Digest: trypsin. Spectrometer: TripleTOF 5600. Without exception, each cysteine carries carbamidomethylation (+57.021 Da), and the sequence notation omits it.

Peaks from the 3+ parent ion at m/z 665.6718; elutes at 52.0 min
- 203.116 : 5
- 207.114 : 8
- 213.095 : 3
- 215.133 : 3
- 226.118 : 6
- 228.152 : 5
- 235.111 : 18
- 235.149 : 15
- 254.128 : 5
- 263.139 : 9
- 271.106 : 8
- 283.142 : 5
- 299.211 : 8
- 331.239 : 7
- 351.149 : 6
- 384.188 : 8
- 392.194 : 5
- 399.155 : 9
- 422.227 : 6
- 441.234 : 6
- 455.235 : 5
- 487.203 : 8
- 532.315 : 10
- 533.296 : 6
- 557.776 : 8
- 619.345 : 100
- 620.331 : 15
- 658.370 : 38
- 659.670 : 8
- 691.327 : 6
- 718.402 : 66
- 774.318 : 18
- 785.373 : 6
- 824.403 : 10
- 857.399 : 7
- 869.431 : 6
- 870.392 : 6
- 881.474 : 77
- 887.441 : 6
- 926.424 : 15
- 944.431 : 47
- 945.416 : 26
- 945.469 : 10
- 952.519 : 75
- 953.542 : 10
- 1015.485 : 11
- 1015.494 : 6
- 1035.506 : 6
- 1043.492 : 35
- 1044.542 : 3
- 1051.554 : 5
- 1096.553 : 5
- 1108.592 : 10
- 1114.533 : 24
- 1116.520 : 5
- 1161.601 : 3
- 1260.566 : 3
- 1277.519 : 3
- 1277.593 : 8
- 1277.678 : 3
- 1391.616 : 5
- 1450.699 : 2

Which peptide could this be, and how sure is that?
- DKDQTEGLGVAYVSNSIAK (0.99)

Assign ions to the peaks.
b2-H2O = 226.118, internal YV = 263.139, y3 = 331.239, y8++ = 441.234, y5 = 532.315, b11++ = 557.776, y6 = 619.345, prec-H2O+++ = 659.670, y7 = 718.402, b7 = 774.318, b8-NH3 = 870.392, y8 = 881.474, b9-H2O = 926.424, b9 = 944.431, y9 = 952.519, b10 = 1043.492, y11 = 1108.592, b11 = 1114.533, b12-NH3 = 1260.566, b12 = 1277.593

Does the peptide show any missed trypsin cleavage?
1 in total, after K2.

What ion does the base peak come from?
The signal at m/z 619.345 corresponds to y6, namely the last 6 residues (SNSIAK), charge 1+.

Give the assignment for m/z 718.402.
The ion observed at m/z 718.402 is y7. It represents the last 7 residues (VSNSIAK), charge 1+.